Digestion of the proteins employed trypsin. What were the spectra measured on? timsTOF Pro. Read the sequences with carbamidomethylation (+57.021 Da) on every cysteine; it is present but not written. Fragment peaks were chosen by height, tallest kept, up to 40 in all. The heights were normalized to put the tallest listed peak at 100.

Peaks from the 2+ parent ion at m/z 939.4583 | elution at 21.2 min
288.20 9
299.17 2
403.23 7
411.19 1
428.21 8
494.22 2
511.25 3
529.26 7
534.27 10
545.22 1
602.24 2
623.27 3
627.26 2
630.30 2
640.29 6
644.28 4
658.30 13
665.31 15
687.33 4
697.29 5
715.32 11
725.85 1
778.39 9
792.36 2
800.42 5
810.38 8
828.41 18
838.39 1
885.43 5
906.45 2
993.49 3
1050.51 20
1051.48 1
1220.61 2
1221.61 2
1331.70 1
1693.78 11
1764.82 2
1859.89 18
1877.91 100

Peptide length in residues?
The peptide has 17 residues.

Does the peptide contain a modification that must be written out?
No, none to report.

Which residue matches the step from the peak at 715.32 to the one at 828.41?
The two peaks differ by 113.09; this matches leucine or isoleucine (L/I), residue mass 113.08.

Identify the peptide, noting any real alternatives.
IANETEGIGSQIMMDLR
Confidence in the match: very strong, 99%

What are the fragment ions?
1877.91,parent
1050.51,y9
828.41,b8
665.31,y5
658.30,b6
1693.78,y15
715.32,b7
534.27,y4
778.39,y6
288.20,y2
428.21,b4
529.26,b5
403.23,y3
640.29,b6-H2O
800.42,a8
885.43,b9
687.33,a7
993.49,y8
511.25,b5-H2O
1764.82,y16
299.17,b3
1221.61,y11+i
906.45,y7
1220.61,y11
411.19,b4-NH3
725.85,y13²⁺
838.39,y15-H2O²⁺

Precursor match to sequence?
The calculated m/z is 939.4584, so the error is -0.1 ppm.

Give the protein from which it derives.
t-SNARE VTI1 (VTI1, Q04338), residues 140 to 156.

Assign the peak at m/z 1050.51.
Peak at m/z 1050.51, assigned y9: the last 9 residues (GSQIMMDLR), charge 1+.

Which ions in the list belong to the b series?
b3, b4, b5, b6, b7, b8 and b9.